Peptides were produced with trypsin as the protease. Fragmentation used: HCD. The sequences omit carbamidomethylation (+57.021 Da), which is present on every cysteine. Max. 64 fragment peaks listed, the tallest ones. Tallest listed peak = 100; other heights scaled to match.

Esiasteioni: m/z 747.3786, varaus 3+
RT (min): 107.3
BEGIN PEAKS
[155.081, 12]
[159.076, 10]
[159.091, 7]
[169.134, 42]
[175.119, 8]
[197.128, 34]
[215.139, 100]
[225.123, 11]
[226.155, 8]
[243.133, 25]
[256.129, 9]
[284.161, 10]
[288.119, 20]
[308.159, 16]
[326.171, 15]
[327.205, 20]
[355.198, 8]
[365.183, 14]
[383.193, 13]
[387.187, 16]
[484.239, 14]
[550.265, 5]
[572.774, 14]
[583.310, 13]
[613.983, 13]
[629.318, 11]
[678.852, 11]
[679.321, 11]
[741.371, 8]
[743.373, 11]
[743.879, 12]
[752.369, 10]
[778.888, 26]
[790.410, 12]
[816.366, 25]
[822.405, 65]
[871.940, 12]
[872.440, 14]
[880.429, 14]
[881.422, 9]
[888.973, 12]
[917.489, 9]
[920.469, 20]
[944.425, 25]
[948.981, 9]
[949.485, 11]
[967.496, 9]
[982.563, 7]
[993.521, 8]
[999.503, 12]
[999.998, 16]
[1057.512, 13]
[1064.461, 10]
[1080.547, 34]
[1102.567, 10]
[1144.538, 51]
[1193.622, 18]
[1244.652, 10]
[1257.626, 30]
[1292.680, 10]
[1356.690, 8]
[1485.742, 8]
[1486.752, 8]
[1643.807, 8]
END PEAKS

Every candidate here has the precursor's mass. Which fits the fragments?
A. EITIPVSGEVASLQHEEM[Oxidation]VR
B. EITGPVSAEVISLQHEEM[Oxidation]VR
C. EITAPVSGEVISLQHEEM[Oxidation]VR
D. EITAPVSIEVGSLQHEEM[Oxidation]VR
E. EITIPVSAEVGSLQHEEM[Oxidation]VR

Choice B, EITGPVSAEVISLQHEEM[Oxidation]VR. Matched b and y ions stand at 11 for A, 21 for B, 17 for C, 11 for D and 11 for E.

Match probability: 99%
Ions assigned:
y1: 175.119
y4: 550.265
y6: 816.366
y7: 944.425
y8: 1057.512
y9: 1144.538
y9²⁺: 572.774
y10: 1257.626
y10²⁺: 629.318
y11: 1356.690
y11²⁺: 678.852
y12: 1485.742
y12²⁺: 743.373
y13²⁺: 778.888
y14: 1643.807
y14²⁺: 822.405
y15²⁺: 871.940
y16²⁺: 920.469
y17²⁺: 948.981
y18²⁺: 999.503
b2: 243.133
y6-CH4SO: 752.369
y7-CH4SO: 880.429
y9-CH4SO: 1080.547
y10-CH4SO: 1193.622
y14-CH4SO²⁺: 790.410
y18-CH4SO²⁺: 967.496
b2-H2O: 225.123
b3-H2O: 326.171
b4-H2O: 383.193
a2: 215.139
prec-H2O³⁺: 741.371
int(GP): 155.081
int(TG): 159.076
int(PV-CO): 169.134
int(PV): 197.128
int(TGP): 256.129
int(PVS): 284.161
int(SAE): 288.119
int(TGPV): 355.198
int(VSAE): 387.187
int(PVSAE): 484.239
int(PVSAEV): 583.310
y12²⁺+i: 743.879
y15²⁺+i: 872.440
y17²⁺+i: 949.485
y18²⁺+i: 999.998
y12+i: 1486.752